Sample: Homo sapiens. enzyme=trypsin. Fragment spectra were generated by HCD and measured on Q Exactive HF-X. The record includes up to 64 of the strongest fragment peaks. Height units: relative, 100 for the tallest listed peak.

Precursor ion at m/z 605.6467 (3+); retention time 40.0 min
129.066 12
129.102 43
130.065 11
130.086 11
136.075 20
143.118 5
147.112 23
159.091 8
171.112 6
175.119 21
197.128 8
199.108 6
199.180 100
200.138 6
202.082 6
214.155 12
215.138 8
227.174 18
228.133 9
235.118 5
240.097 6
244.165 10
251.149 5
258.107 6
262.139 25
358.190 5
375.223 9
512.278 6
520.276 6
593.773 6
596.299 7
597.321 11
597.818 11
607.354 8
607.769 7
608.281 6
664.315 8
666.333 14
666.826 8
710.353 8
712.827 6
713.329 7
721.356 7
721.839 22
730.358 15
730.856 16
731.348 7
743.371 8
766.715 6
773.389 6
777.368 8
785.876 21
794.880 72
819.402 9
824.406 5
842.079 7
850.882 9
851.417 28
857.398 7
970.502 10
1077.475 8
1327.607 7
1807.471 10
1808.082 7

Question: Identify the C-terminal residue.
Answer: That is lysine (K).

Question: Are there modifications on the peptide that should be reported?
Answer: Modifications to report: none.

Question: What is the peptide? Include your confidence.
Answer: LIEQYELREEHIDK
Estimated probability: 99%

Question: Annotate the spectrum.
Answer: 129.102 y1-H2O, 130.086 y1-NH3, 136.075 Imm-Y, 147.112 y1, 199.180 a2, 227.174 b2, 240.097 internal-EQ-H2O, 251.149 internal-HI, 258.107 internal-EQ, 262.139 y2, 375.223 y3, 512.278 y4, 520.276 y8(2+), 666.333 y10(2+), 721.356 y11-H2O(2+), 721.839 y11-NH3(2+), 730.358 y11(2+), 730.856 y11(2+)+i, 785.876 y12-H2O(2+), 794.880 y12(2+), 851.417 y13(2+)

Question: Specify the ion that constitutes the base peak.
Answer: m/z 199.180 represents a2, namely the first 2 residues (LI), charge 1+, minus CO.

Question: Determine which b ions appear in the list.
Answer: b2.